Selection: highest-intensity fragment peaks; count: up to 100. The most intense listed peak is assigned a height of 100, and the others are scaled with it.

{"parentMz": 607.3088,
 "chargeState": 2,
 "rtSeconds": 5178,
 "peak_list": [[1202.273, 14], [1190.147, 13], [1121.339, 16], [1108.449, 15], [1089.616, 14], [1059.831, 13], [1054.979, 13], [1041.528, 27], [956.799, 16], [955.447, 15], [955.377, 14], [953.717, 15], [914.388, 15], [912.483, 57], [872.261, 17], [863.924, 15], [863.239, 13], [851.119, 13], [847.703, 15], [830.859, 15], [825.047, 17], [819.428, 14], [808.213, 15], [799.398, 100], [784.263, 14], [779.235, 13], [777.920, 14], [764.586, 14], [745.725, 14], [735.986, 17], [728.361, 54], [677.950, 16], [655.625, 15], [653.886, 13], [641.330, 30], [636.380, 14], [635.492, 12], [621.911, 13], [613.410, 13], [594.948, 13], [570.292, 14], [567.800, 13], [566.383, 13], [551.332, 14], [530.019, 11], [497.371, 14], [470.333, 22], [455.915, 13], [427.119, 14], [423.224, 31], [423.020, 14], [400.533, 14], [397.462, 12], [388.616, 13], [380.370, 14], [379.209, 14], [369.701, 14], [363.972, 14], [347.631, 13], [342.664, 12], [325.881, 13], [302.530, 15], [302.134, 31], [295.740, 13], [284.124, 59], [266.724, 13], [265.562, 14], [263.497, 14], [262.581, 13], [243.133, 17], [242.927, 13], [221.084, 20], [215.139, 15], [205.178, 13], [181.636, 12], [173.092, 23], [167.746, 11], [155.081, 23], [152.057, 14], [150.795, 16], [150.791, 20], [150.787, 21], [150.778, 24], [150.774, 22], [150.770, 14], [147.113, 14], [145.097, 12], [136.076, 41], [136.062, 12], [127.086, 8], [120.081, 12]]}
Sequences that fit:
- ATEIASAFFEK 0.99
Calculated mass: 1212.6027 Da
Precursor error: +0.3 ppm
Intensity explained: 30%
Cleavages seen: 8 of 10
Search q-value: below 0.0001
Protein: non-specific serine/threonine protein kinase (CHLRE_06g306800v5, A0A2K3DRH0)
Residues: 173-183
Species: Chlamydomonas reinhardtii
Order not shown by the fragments: A1-T2, F9-E10
Fragment matches: 147.113 = y1 | 423.224 = y3 | 570.292 = y4 | 641.330 = y5 | 728.361 = y6 | 799.398 = y7 | 912.483 = y8 | 1041.528 = y9 | 173.092 = b2 | 302.134 = b3 | 155.081 = b2-H2O | 284.124 = b3-H2O | 145.097 = a2 | 120.081 = F immonium

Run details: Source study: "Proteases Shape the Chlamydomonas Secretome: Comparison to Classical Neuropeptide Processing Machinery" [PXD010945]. Origin (species): Chlamydomonas reinhardtii. Recorded for this sample: material: soluble secretome of mating gametes; extract: SDS-PAGE gel slice, tryptic digest. Peptides were generated by digestion with trypsin. Mass spectrometer: Orbitrap Fusion.